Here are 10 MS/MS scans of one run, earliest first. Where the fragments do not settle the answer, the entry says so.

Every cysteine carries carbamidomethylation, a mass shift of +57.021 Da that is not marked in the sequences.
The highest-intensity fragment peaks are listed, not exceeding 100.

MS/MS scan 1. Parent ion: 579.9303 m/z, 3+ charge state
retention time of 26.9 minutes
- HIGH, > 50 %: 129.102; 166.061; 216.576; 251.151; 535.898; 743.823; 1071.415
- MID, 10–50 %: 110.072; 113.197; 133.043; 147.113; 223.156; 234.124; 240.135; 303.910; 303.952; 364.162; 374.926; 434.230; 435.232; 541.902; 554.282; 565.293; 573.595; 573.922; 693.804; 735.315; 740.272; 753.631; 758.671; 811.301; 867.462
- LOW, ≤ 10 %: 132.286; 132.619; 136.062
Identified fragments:
* 110.072 = Imm-H
* 129.102 = y1-H2O
* 133.043 = Imm-C(cam)
* 147.113 = y1
* 223.156 = a2
* 251.151 = b2
* 364.162 = y3
* 541.902 = y14 3+
* 573.595 = precursor-H2O 3+
* 573.922 = precursor-NH3 3+
* 735.315 = y13-NH3 2+
* 740.272 = y6
* 743.823 = y13 2+
* 811.301 = y7
* 1071.415 = y9
Peptide: IHTGEKPYACSECGK via the M+1 peak [leaning] or IHTGEKPFSCSECGK via the M+1 peak [doubtful]

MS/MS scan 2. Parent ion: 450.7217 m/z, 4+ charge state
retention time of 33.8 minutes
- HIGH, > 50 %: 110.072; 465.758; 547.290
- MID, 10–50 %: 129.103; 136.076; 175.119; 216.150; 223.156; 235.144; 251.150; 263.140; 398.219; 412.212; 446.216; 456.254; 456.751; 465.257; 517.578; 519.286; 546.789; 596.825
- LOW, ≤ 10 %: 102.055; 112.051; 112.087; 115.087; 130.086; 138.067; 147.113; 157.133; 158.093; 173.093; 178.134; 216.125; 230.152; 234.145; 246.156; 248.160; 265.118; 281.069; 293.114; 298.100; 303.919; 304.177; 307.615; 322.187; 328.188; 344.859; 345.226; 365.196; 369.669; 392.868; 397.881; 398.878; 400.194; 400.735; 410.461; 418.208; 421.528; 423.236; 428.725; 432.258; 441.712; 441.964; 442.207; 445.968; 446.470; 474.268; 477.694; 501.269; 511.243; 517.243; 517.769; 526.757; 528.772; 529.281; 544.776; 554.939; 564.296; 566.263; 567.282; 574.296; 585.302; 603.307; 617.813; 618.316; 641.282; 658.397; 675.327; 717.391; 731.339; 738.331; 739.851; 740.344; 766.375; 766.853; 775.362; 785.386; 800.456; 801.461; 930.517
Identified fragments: no ion series assigned
Peptide: no confident match

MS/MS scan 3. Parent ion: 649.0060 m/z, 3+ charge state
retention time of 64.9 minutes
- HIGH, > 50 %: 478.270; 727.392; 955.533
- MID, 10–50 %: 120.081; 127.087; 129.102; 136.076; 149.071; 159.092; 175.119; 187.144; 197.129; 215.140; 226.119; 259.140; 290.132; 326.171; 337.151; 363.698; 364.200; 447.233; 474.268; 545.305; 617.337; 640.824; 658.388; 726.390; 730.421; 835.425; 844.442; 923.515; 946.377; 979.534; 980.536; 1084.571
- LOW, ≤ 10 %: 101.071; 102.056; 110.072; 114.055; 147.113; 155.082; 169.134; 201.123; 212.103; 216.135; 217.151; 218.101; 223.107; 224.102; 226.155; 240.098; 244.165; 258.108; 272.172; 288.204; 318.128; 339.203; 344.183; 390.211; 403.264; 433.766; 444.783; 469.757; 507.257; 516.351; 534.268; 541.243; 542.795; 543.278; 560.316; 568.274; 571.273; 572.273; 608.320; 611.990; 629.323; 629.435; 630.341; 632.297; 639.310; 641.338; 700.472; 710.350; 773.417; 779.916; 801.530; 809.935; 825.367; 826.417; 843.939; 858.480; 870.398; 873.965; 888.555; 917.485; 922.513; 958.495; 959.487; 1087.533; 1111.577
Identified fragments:
* 101.071 = Imm-Q
* 102.056 = Imm-E
* 175.119 = y1
* 259.140 = b2
* 288.204 = y2
* 474.268 = y4
* 545.305 = y5
* 608.320 = y11 2+
* 658.388 = y6
* 773.417 = y7
* 779.916 = y14 2+
* 835.425 = y15-NH3 2+
* 843.939 = y15 2+
* 958.495 = y9
* 1087.533 = y10
Peptide: SK[Carbamyl]QTLEKENADLAGELR [doubtful] or [Carbamyl]-SKQTLEKENADLAGELR [doubtful]

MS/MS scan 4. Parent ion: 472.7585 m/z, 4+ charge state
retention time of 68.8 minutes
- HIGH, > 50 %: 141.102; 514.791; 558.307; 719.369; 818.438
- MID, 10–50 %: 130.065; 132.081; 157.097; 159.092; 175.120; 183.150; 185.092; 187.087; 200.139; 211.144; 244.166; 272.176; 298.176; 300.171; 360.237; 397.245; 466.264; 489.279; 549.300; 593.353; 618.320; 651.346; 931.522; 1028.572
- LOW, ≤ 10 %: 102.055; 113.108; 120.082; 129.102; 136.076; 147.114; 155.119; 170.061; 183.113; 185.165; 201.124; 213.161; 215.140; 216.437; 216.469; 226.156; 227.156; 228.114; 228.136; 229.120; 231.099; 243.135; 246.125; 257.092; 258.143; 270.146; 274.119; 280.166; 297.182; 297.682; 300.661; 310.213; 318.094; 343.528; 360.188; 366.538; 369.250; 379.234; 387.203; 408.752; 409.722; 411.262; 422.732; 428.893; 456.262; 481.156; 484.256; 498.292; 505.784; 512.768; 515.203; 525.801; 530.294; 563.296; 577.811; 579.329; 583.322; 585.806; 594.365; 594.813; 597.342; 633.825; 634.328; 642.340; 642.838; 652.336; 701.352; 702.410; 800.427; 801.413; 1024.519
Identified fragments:
* 102.055 = Imm-E
* 157.097 = int. SP-CO
* 159.092 = Imm-W
* 175.120 = y1
* 183.113 = int. VT-H2O
* 183.150 = int. PL-CO
* 185.092 = int. SP
* 185.165 = int. LV-CO
* 201.124 = int. VT
* 211.144 = int. PL
* 213.161 = int. LV
* 228.114 = b4-H2O 2+
* 231.099 = int. TE
* 246.125 = int. WS-CO
* 272.176 = int. IW-CO
* 274.119 = int. WS
* 280.166 = int. SPL-H2O
* 298.176 = int. SPL
* 300.171 = int. IW
* 300.661 = y5-H2O 2+
* 310.213 = int. PLV
* 343.528 = y9 3+
* 360.188 = y6 2+
* 360.237 = y3
* 387.203 = int. IWS
* 397.245 = int. SPLV
* 409.722 = y7 2+
* 411.262 = int. PLVT
* 466.264 = y8 2+
* 484.256 = int. IWSP
* 489.279 = y4
* 505.784 = y9-H2O 2+
* 514.791 = y9 2+
* 549.300 = y10-H2O 2+
* 558.307 = y10 2+
* 618.320 = y5
* 642.340 = y11-H2O 2+
* 642.838 = y11-NH3 2+
* 651.346 = y11 2+
* 701.352 = y6-H2O
* 719.369 = y6
* 800.427 = y7-H2O
* 801.413 = y7-NH3
* 818.438 = y7
* 931.522 = y8
* 1028.572 = y9
Peptide: SEQKIWSPLVTEEGKR via the M+1 peak [confident]
Monoisotopic mass: 1885.9898 Da; Bond coverage: 10 of 15; From protein: PDZ and LIM domain protein 1 (Pdlim1, O70400)

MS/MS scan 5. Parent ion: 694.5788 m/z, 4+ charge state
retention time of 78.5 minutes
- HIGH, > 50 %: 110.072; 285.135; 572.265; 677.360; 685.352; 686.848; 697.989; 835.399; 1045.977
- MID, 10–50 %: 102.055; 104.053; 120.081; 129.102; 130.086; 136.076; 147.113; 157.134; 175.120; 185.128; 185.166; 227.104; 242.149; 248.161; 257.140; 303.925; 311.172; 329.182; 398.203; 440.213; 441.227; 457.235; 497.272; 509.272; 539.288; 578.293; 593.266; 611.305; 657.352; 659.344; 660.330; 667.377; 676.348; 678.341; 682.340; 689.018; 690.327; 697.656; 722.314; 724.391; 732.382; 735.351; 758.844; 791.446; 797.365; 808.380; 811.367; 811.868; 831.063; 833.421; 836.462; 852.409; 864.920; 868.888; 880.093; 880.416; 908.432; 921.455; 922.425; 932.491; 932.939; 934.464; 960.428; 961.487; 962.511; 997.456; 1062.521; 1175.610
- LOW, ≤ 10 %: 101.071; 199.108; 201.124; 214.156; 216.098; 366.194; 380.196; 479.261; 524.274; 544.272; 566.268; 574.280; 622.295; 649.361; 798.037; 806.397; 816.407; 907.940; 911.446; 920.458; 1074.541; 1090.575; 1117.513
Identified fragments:
* 102.055 = Imm-E
* 104.053 = Imm-M
* 110.072 = Imm-H
* 120.081 = Imm-F
* 129.102 = y1-H2O
* 130.086 = y1-NH3
* 136.076 = Imm-Y
* 147.113 = y1
* 248.161 = y2
* 257.140 = a2
* 285.135 = b2
* 366.194 = b3-H2O
* 441.227 = b4
* 524.274 = y4
* 544.272 = a5
* 572.265 = b5
* 611.305 = y5
* 657.352 = a6
* 682.340 = y6
* 685.352 = b6
* 690.327 = precursor-NH3 4+
* 697.656 = y17 3+
* 697.989 = y17 3+ iso1
* 735.351 = y18 3+
* 797.365 = y7
* 798.037 = y20 3+
* 831.063 = y21 3+
* 880.093 = y22 3+
* 908.432 = b15 2+
* 960.428 = y8
* 1045.977 = y17 2+
* 1117.513 = b19-H2O 2+
Peptide: HFVGMLP[Oxidation]E[Dehydrated]KDCRYALYDASFETK [fairly confident]
Monoisotopic mass: 2774.2833 Da; Bond coverage: 13 of 22; From protein: Destrin (Dstn, Q9R0P5)

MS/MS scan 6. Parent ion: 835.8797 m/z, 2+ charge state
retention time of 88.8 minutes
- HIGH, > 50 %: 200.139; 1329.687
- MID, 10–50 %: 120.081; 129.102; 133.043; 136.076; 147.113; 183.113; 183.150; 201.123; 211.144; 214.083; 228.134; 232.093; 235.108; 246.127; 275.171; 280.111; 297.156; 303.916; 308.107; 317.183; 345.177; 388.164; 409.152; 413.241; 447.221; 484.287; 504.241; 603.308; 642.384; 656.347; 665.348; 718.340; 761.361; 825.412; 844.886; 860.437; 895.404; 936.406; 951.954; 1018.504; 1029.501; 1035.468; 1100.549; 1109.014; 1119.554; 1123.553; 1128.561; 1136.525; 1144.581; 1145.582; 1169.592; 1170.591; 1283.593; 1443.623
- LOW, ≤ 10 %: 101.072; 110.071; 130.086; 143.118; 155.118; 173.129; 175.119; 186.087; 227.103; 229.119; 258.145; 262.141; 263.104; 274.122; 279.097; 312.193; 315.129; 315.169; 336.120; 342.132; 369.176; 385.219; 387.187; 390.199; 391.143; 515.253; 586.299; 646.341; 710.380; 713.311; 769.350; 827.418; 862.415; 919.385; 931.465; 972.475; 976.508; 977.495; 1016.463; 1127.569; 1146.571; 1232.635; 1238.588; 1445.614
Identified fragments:
* 101.072 = Imm-Q
* 120.081 = Imm-F
* 129.102 = y1-H2O
* 130.086 = y1-NH3
* 133.043 = Imm-C(cam)
* 147.113 = y1
* 200.139 = a2
* 228.134 = b2
* 262.141 = y2
* 388.164 = b3
* 390.199 = y3
* 391.143 = int. CFT-H2O
* 409.152 = int. CFT
* 447.221 = y4
* 504.241 = y5
* 603.308 = y6
* 713.311 = y12-H2O 2+
* 718.340 = y7
* 919.385 = y8-NH3
* 936.406 = y8
* 1035.468 = y9
* 1136.525 = y10
* 1283.593 = y11
* 1443.623 = y12
Peptide: NICFTVW[Dioxidation]DVGGQDK [fairly confident]
Monoisotopic mass: 1669.7406 Da; Bond coverage: 12 of 13

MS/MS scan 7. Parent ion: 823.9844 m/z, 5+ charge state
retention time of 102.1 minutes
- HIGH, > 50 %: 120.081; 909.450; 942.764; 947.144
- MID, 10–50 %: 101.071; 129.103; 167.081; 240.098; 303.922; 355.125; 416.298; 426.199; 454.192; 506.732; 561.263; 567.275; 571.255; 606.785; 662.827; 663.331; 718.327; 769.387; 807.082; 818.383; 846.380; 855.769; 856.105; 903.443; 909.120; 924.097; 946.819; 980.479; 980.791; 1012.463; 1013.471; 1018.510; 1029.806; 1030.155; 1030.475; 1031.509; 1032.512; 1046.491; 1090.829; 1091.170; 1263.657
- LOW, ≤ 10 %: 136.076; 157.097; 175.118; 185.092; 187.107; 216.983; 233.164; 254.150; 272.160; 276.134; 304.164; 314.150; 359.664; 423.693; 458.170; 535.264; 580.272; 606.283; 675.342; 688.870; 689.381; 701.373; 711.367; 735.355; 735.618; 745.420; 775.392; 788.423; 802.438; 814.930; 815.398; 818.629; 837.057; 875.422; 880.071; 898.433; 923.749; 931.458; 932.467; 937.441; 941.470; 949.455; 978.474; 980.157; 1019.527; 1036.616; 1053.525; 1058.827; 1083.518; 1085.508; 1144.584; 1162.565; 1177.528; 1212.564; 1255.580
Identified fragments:
* 101.071 = Imm-Q
* 120.081 = Imm-F
* 129.103 = y1-H2O
* 416.298 = y3
* 458.170 = b4
* 571.255 = b5
* 718.327 = b6
* 745.420 = y6
* 818.383 = a7
* 837.057 = y21 3+
* 846.380 = b7
* 880.071 = y22 3+
* 923.749 = y23 3+
* 942.764 = y24 3+
* 1012.463 = b9-H2O
* 1013.471 = b9-H2O iso1
* 1030.475 = b9
* 1046.491 = y17 2+
* 1090.829 = y28 3+
* 1091.170 = y28 3+ iso1
* 1162.565 = y9-H2O
* 1177.528 = b10
Peptide: CPEALFQPSFLGMESCGIHET[Dehydrated]TFNSIM[Oxidation]KCDVDIRK [doubtful] or CPEALFQPSFLGMESCGIHETT[Dehydrated]FNSIM[Oxidation]KCDVDIRK [doubtful] or CPEALFQPSFLGMESCGIHETTFNS[Dehydrated]IM[Oxidation]KCDVDIRK [doubtful] or CPEALFQPSFLGMESCGIHE[Dehydrated]TTFNSIM[Oxidation]KCDVDIRK [doubtful]

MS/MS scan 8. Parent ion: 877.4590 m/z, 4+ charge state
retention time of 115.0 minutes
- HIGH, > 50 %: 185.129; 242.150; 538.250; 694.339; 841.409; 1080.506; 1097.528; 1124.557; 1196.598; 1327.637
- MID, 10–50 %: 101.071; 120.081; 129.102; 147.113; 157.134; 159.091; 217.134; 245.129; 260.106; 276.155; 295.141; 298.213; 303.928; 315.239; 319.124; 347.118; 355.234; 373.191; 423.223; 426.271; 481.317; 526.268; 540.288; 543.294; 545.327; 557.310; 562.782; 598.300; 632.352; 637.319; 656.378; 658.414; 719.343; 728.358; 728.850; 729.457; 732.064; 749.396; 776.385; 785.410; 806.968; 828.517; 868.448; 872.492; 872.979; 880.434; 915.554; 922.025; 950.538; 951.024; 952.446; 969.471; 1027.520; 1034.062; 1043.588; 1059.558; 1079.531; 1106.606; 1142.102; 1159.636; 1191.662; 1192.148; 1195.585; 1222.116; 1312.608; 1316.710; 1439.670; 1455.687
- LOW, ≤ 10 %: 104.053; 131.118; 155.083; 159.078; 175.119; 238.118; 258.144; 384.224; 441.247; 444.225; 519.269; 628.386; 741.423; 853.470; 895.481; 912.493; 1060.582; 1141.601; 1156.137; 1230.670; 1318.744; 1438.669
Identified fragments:
* 101.071 = Imm-Q
* 104.053 = Imm-M
* 120.081 = Imm-F
* 175.119 = y1
* 519.269 = b4
* 562.782 = y9 2+
* 598.300 = y10 2+
* 632.352 = b5
* 741.423 = b13-H2O 2+
* 749.396 = y6
* 806.968 = b14 2+
* 872.492 = b15 2+
* 880.434 = y7
* 922.025 = b16 2+
* 950.538 = b17 2+
* 1027.520 = y8
* 1106.606 = b21 2+
* 1124.557 = y9
* 1156.137 = b22 2+
* 1191.662 = b23 2+
* 1195.585 = y10
* 1196.598 = y10 iso1
Peptide: SQFRLPFKPTTPVIMVGPGTGVAPFMGFIQER via the M+1 peak [tentative]

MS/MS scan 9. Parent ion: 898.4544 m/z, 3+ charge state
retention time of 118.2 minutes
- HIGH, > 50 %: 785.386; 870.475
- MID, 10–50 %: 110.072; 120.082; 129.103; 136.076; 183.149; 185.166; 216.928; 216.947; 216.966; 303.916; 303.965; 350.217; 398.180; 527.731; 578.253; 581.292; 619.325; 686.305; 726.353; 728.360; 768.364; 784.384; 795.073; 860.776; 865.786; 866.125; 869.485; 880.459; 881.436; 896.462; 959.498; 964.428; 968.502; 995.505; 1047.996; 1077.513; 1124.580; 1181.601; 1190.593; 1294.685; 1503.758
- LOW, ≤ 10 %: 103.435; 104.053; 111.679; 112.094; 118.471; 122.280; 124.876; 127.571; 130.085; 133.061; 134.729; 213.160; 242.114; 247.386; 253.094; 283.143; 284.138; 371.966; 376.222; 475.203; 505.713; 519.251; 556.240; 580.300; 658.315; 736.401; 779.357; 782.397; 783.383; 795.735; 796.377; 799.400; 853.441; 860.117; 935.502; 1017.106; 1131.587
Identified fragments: no ion series assigned
Peptide: no reliable match

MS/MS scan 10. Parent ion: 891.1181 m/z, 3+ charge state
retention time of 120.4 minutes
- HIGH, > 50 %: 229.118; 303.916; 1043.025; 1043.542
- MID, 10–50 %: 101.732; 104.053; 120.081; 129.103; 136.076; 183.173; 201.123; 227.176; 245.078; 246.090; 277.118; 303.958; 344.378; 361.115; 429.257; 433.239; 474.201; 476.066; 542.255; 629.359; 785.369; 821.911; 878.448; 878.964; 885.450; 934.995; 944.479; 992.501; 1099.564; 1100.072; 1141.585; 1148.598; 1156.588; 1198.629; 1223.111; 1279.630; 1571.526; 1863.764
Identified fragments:
* 104.053 = Imm-M
* 129.103 = y1-H2O
* 201.123 = a2
* 227.176 = int. LL
* 229.118 = b2
* 246.090 = int. MN
* 361.115 = int. DMN
* 433.239 = y4
* 474.201 = b4
* 629.359 = y6
* 821.911 = y14 2+
* 878.448 = y15 2+
* 885.450 = precursor-NH3 3+
* 934.995 = y16 2+
* 944.479 = y8
* 992.501 = y17 2+
* 1043.025 = y18 2+
* 1099.564 = y19 2+
* 1100.072 = y19 2+ iso1
* 1156.588 = y20 2+
* 1279.630 = y22 2+
Peptide: IDMNLTDLLGELQRDPW[Dioxidation]PVTQGK [fairly confident]
Monoisotopic mass: 2670.3323 Da; Bond coverage: 12 of 22; From protein: Protein transport protein Sec23B (Sec23b, Q9D662)

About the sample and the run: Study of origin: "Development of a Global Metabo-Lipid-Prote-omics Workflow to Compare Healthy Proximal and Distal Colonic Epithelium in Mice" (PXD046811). The biological source of the sample is Mus musculus. Experimental condition: genotype: wild type; health: healthy. Protease: trypsin. Instrument and fragmentation method: Q Exactive HF-X, HCD.